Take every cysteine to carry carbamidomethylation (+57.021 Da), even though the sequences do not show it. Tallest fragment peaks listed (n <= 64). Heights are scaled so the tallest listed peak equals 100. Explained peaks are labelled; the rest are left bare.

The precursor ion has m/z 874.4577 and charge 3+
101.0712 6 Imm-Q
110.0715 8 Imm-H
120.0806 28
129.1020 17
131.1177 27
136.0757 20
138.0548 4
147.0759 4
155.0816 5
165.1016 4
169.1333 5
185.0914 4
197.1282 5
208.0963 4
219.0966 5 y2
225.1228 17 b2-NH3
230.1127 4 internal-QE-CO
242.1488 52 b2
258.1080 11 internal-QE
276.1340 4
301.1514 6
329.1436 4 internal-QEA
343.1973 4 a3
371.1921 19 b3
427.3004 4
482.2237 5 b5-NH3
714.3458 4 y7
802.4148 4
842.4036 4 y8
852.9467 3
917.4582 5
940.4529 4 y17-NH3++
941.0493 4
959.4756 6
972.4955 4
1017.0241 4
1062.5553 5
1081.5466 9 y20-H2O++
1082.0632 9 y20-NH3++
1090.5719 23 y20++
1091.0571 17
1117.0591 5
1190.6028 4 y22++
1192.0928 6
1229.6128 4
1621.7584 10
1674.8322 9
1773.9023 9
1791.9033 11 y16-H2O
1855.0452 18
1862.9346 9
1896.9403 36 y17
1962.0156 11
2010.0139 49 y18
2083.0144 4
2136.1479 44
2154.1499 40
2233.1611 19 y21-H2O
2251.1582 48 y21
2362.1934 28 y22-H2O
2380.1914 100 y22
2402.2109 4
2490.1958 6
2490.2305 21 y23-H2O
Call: LQEAGILSQEELQRLAQGHTTVAE
Probability correct: 90%
Modifications: none
Chemical formula: C111H185N33O40
Calculated monoisotopic mass: 2620.3457 Da
Precursor mass error: +2.1 ppm
Intensity explained: 57%
Protein's organism: Mus musculus

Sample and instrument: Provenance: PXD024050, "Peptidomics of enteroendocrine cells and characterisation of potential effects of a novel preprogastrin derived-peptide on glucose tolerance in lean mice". Sample origin: Mus musculus. The peptides were analyzed without enzymatic digestion. The mass spectrometer was Q Exactive.